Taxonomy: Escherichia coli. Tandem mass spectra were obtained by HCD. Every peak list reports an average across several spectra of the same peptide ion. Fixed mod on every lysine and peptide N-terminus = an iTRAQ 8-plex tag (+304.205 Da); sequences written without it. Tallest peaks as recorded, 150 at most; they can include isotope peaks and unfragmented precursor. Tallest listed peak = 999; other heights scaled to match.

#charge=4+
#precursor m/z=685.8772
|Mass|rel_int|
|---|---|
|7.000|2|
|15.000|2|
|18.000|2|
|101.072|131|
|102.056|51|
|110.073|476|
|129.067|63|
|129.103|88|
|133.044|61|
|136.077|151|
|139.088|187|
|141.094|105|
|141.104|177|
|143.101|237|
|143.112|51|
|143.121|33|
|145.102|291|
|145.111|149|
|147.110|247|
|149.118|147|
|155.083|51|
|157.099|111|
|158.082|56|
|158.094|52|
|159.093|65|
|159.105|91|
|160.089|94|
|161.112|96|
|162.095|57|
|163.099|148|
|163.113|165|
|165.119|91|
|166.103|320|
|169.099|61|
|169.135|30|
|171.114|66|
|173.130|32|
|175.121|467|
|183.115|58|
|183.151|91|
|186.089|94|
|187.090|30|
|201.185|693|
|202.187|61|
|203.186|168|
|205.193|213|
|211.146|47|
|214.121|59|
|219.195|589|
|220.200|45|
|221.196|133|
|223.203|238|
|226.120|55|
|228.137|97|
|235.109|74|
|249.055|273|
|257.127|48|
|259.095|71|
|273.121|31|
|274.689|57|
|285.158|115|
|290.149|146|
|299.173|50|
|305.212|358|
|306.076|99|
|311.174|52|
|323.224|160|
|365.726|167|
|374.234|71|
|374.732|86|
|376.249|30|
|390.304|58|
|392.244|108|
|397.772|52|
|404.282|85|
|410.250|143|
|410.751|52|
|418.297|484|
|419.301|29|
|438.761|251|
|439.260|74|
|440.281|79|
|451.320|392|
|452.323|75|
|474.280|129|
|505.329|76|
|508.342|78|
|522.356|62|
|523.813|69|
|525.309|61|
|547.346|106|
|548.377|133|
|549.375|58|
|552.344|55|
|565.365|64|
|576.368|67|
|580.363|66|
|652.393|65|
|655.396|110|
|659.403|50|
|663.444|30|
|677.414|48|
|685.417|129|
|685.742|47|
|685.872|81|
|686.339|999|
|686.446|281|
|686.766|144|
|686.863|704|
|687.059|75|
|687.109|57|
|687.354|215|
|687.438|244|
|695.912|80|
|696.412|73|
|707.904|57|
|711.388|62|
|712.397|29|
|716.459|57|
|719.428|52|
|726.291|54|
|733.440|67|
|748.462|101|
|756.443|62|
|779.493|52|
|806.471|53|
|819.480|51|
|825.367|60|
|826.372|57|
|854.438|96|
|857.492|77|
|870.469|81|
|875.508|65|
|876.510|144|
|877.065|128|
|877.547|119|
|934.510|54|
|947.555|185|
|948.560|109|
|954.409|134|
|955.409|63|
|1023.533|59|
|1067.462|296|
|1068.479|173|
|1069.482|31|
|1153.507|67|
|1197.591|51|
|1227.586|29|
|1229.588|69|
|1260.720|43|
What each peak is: 451.320 is y_1+ +K; 565.365 is y_2+ +N; 870.469 is y_5+ +SAM[Oxidation]; 392.244 is b_1+ +S; 505.329 is b_2+ +L; 576.368 is b_3+ +A; 677.414 is b_4+ +T; 748.462 is b_5+ +A; 819.480 is b_6+ +A; 876.510 is b_7+ +G; 947.555 is b_8+ +A; 547.346 is y_2-H2O+; 719.428 is y_4-CH4SO+; 806.471 is y_5-CH4SO+; 1023.533 is y_20-H2O++; 659.403 is b_4-H2O+; 548.377 is a_3+; 685.872 is precursor++++; 101.072 is imm Q; 305.212 is intact tag; 452.323 is y_1+ M+1; 549.375 is a_3+ M+1; 948.560 is b_8+ M+1
Best candidate: SLATAAGAVAGGVAGQGVQSAM[Oxidation]NK
Conf.: 0.90
PTMs: oxidation on M22
Theoretical neutral mass: 2739.4799 Da
Share of listed intensity explained: 14%
From protein: Outer membrane lipoprotein SlyB (slyB, P0A905)
Protein positions: 85-108
Protein's organism: Escherichia coli